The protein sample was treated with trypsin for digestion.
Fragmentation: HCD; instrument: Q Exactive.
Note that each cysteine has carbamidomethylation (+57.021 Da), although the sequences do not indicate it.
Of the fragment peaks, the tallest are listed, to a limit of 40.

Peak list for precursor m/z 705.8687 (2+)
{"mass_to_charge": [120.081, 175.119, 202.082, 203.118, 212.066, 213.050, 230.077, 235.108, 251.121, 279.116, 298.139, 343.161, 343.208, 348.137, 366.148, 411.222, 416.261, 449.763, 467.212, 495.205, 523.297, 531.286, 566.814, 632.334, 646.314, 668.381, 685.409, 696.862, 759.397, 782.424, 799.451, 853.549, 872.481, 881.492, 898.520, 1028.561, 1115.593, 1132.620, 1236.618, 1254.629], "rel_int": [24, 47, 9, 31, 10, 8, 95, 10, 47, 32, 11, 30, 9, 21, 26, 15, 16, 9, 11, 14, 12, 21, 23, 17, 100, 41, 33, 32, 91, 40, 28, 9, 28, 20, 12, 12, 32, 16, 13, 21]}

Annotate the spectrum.
175.119 is y1, 685.409 is y6, 343.208 is y6^2, 799.451 is y7, 898.520 is y8, 449.763 is y8^2, 523.297 is y9^2, 1132.620 is y10, 566.814 is y10^2, 632.334 is y11^2, 279.116 is b2, 366.148 is b3, 1236.618 is b11, 668.381 is y6-17, 782.424 is y7-17, 881.492 is y8-17, 1028.561 is y9-17, 1115.593 is y10-17, 348.137 is b3-18, 495.205 is b4-18, 251.121 is a2, 696.862 is parent-18^2, 235.108 is internal SF, 120.081 is F immonium

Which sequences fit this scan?
FMSFVNPLSGRR 99%

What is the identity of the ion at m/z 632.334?
The annotation at m/z 632.334 is y11^2, which stands for the last 11 residues (MSFVNPLSGRR), charge 2+.